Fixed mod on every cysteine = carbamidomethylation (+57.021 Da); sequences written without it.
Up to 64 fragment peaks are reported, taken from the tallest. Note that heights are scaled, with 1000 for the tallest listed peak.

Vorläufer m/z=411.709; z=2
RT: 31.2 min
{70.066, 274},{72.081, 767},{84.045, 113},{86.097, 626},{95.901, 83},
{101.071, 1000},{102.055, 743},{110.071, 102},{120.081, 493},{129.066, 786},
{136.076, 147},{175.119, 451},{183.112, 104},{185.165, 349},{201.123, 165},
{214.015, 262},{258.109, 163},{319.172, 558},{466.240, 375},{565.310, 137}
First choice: GAEVFGSR
Confidence: firm, 99%
PTMs: none
Calculated mass: 821.4032 Da
Explained intensity: 73%
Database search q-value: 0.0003
Order not fixed by the main ion series: G1-A2, G6-S7
Ions assigned:
72.08	Imm-V
84.05	Imm-E-H2O
101.07	a2
102.06	Imm-E
120.08	Imm-F
129.07	b2
175.12	y1
258.11	b3
319.17	y3
466.24	y4
565.31	y5

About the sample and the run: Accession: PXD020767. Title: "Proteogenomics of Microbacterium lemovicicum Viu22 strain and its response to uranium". The biological material was derived from Microbacterium sp. LEw-1055. The proteins had been digested by trypsin. Instrument | Q Exactive HF.